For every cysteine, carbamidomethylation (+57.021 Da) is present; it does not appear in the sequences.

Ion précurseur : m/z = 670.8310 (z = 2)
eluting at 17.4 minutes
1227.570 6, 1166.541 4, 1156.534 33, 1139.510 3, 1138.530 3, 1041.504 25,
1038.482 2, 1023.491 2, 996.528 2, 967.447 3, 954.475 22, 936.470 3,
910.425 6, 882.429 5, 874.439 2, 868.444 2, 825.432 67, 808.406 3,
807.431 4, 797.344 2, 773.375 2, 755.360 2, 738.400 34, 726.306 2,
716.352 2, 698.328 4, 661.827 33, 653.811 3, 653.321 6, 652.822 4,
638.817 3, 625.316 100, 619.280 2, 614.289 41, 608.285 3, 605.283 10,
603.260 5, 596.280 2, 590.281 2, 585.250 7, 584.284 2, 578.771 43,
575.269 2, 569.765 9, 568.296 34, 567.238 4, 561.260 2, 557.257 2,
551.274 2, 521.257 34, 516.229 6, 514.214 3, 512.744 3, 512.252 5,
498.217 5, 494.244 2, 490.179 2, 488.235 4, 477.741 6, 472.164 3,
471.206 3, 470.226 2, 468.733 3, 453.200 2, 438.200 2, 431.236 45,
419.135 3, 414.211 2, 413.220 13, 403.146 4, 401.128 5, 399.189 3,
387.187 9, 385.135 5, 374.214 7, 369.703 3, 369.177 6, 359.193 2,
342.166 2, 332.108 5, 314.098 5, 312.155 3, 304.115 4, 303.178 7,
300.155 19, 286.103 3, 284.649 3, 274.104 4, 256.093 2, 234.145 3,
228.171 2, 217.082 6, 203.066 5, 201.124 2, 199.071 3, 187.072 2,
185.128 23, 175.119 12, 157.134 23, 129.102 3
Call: LADSESLGHGAQR
Estimated confidence: confident, 99%
Could also be: none close
PTMs: none; Bonds covered: 12 of 12; Measured neutral mass: 1339.647 Da; Order not shown by the fragments: none
Peaks accounted for: y6 (625.32) | y8 (825.43) | y4 (431.24) | y11^2 (578.77) | y12^2 (614.29) | y5 (568.30) | y10^2 (521.26) | y7 (738.40) | precursor-H2O^2 (661.83) | y11 (1156.53) | y10 (1041.50) | a2 (157.13) | b2 (185.13) | y9 (954.48) | b3 (300.16) | y8^2 (413.22) | y1 (175.12) | y12-H2O^2 (605.28) | y11-H2O^2 (569.77) | b4 (387.19) | b6-H2O (585.25) | y3 (374.21) | y2 (303.18) | y12 (1227.57) | b9 (910.43) | b5 (516.23) | internal SE (217.08) | b4-H2O (369.18) | y9^2 (477.74) | internal DSE-H2O (314.10) | a9 (882.43) | internal DSE (332.11) | b6 (603.26) | y10-H2O^2 (512.25) | b5-H2O (498.22) | internal DS (203.07) | internal ADS (274.10) | internal ADSE (403.15) | a5 (488.24) | internal SES (304.12) | b7-H2O (698.33) | b12 (1166.54) | y6-NH3 (608.29) | y11-H2O (1138.53) | y7^2 (369.70) | y9-H2O^2 (468.73) | b10 (967.45) | y8-NH3 (808.41) | internal SES-H2O (286.10) | y11-NH3 (1139.51) | y9-H2O (936.47) | y10-NH3^2 (512.74) | internal SE-H2O (199.07) | a4 (359.19) | y10-H2O (1023.49) | b11 (1038.48) | a6 (575.27) | internal ADS-H2O (256.09) | b7 (716.35) | b8-H2O (755.36) | internal AD (187.07) | internal SL (201.12) | y4-NH3 (414.21)

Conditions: For these spectra the fragmentation method was HCD. These are synthetic peptides, not a digest.